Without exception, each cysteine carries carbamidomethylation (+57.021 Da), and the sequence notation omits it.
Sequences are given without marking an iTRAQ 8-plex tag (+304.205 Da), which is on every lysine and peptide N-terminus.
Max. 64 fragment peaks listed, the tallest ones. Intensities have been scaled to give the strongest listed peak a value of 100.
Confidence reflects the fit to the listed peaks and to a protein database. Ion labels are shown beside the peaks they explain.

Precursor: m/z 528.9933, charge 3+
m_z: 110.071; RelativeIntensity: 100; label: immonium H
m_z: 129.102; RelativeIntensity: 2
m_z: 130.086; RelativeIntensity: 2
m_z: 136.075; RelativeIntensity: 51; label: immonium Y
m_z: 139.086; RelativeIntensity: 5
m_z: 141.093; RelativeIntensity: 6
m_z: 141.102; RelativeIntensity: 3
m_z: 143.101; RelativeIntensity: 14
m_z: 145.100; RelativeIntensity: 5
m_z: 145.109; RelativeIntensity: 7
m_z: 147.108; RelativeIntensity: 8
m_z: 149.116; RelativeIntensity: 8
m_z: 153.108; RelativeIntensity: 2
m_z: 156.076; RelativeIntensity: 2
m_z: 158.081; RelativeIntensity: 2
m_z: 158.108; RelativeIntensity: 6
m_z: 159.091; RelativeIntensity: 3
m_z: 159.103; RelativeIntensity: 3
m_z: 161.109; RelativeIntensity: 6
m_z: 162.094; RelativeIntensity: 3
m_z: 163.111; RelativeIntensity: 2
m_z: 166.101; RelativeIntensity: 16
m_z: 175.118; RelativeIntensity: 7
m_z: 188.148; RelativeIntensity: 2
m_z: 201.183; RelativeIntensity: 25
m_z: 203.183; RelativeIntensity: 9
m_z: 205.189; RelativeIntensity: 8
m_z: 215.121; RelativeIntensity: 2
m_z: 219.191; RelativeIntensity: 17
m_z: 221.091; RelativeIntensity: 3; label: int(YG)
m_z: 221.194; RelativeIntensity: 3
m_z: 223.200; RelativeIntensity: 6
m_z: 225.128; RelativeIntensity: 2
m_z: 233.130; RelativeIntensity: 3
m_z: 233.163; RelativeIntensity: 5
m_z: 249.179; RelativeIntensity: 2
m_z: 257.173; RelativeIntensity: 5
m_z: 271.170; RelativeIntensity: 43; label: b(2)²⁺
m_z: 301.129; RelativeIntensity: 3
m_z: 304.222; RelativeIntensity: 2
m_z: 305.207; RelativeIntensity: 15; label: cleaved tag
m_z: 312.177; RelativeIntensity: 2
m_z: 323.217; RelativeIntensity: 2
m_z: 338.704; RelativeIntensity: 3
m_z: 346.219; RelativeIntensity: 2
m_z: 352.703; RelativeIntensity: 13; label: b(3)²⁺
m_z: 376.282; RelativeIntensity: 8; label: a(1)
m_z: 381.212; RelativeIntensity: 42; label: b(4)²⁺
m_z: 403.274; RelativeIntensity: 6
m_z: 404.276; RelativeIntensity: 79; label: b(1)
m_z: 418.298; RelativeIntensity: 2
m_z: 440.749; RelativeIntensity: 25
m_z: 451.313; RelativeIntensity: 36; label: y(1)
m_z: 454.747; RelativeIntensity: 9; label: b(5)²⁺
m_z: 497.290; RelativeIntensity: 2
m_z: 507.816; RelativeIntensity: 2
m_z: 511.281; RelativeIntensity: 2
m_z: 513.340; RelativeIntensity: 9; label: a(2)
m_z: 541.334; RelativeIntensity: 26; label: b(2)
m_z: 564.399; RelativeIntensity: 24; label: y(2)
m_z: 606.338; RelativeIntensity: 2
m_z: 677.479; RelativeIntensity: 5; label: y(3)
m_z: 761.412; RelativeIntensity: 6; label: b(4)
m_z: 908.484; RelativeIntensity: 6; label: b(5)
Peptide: VHYGFILK, 0.99
Chemical formula: C63[13C]14H121N17[15N]2O16
Mass error: -4.3 ppm
Bonds covered: 7 of 7
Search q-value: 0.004
Order not shown by the fragments: none

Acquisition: The protein sample was treated with trypsin for digestion. Data acquired on Q Exactive.